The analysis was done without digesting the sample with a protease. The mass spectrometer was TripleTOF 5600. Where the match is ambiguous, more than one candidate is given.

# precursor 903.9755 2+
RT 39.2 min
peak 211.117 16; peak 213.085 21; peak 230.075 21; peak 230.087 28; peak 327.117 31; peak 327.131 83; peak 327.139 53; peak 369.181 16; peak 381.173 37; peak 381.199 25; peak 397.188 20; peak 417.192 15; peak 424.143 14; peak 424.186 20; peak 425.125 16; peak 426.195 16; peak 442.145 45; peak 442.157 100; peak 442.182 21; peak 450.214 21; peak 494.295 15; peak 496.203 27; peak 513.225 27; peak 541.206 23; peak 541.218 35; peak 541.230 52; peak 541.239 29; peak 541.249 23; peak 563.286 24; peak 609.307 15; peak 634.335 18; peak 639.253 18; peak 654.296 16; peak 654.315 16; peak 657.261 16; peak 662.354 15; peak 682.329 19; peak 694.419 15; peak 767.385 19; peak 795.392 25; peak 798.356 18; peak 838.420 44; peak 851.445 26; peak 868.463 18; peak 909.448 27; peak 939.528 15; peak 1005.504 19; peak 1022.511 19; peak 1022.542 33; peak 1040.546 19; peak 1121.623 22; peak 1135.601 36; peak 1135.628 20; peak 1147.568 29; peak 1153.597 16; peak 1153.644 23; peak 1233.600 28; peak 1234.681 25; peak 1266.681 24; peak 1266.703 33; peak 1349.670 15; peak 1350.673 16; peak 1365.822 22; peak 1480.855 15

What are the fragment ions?
b4+: 442.157
b3+: 327.131
b5+: 541.230
b8+: 838.420
y11-H2O+: 1135.601
y10-H2O+: 1022.542
y12+: 1266.703
b11+: 1147.568
y8-NH3+: 851.445
y11+: 1153.644
y13+: 1365.822
b2+: 213.085
internal THAS: 397.188
y10+: 1040.546
b7+: 767.385
y8+: 868.463
b6+: 654.315
b4-NH3+: 425.125
internal PNDV: 426.195
b12-NH3++: 609.307
y14+: 1480.855
b4-H2O+: 424.143

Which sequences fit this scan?
DPNDVILATHASVDNLL (high, 99%)

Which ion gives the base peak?
That peak, m/z 442.157, is b4+: the first 4 residues (DPND), charge 1+.

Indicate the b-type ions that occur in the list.
b2, b3, b4, b5, b6, b7, b8 and b11.